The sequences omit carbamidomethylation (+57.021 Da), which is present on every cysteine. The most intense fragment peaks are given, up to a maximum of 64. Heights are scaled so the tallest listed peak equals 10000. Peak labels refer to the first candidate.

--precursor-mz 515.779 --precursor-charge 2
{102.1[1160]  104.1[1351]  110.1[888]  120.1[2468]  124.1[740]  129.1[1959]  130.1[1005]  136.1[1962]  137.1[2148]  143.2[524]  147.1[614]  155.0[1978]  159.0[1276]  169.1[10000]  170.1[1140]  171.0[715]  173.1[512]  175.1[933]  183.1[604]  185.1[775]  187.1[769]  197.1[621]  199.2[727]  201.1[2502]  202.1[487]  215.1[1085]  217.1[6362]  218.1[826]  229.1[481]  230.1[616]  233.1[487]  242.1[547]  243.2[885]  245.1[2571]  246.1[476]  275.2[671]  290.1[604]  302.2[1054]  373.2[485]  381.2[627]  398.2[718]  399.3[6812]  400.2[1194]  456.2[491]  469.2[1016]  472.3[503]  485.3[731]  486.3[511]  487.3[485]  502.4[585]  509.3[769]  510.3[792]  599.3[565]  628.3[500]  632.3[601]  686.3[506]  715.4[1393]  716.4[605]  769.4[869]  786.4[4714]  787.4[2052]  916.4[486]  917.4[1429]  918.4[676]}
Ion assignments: immonium M = 104.1, immonium F = 120.1, y1-H2O = 137.1, y1 = 155.0, a2 = 217.1, b2 = 245.1, y2 = 302.2, y3-H2O = 381.2, y3 = 399.3, y3 iso1 = 400.2, y4-H2O = 509.3, y4-NH3 = 510.3, y5 = 628.3, b6 = 632.3, y6 = 715.4, y6 iso1 = 716.4, y7-NH3 = 769.4, y7 = 786.4, y7 iso1 = 787.4, y8 = 917.4, y8 iso1 = 918.4
Best match: LMASTQPFK(+8.01) (99%)
Formula: C40[13C]6H75N9[15N]2O13S
Protein: Poly(A)-specific ribonuclease PARN (PARN, O95453)
Residues: 327-335
Residues the ladder does not order: T5-Q6

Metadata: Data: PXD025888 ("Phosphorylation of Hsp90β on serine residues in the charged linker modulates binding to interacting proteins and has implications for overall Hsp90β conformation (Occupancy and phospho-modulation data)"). The sample material stems from Homo sapiens. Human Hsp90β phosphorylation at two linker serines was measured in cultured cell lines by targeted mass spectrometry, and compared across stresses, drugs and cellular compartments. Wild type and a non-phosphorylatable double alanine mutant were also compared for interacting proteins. The instrument used was Orbitrap Fusion. Fragment masses are of low resolution, good to about 0.5 m/z.